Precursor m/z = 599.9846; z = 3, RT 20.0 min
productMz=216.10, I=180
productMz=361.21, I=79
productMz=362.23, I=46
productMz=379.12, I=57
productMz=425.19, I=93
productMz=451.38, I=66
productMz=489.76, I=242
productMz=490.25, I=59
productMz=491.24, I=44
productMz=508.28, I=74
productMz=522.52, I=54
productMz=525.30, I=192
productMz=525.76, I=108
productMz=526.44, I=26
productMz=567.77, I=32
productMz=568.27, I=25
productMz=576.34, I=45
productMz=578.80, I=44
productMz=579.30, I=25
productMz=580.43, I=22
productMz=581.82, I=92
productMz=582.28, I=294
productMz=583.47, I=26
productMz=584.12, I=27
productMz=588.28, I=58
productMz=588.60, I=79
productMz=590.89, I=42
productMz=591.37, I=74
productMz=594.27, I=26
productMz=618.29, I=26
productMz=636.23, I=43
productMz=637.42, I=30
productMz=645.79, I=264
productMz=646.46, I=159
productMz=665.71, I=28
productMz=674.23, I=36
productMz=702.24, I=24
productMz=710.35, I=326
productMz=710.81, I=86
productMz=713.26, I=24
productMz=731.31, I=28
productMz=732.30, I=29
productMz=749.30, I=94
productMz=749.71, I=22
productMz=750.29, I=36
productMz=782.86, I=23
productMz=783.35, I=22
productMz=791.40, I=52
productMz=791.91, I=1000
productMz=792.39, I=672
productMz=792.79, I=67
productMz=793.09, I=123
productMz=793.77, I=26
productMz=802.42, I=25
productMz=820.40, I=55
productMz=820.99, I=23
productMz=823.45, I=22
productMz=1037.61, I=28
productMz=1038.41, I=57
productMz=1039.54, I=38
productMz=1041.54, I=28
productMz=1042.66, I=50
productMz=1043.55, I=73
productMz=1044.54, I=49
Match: SQYEQLAEQNRK[+304.2071]
Confidence in the match: confident, 99%
Modified residues: a TMTpro tag on K12; Formula: C70[13C]7H125N21[15N]2O26; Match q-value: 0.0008; Protein match: Keratin, type I cytoskeletal 10 (KRT10, P13645); Organism: Homo sapiens; Residues the ladder does not order: S1-Q2, E8-R11
Ion assignments:
451.38	y1
489.76	y5++
525.30	y6++
582.28	y7++
645.79	y8++
710.35	y9++
791.91	y10++
216.10	b2
379.12	b3
508.28	b4
636.23	b5
749.30	b6
820.40	b7
618.29	b5-H2O
425.19	y4++ or y8-H2O+++

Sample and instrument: The sample originates from Homo sapiens. Conditions of this sample: strain: Ramos; material: cells; extract: streptavidin enrichment of probe-labelled proteins (protein-directed ABPP); method: TMT multiplex, MS3, Orbitrap; multiplexed conditions: DMSO or competitors FWG-1A, FWG-1B, FWG-2A, FWG-2B (50 µM, 3 h) followed by alkyne probes FWG-3A, FWG-3B, FWG-4A, FWG-4B (10 µM, 1 h); fraction: 05. Cleavage enzyme: trypsin. Peptide fragmentation: CID. Fragment masses are of low resolution, good to about 0.5 m/z.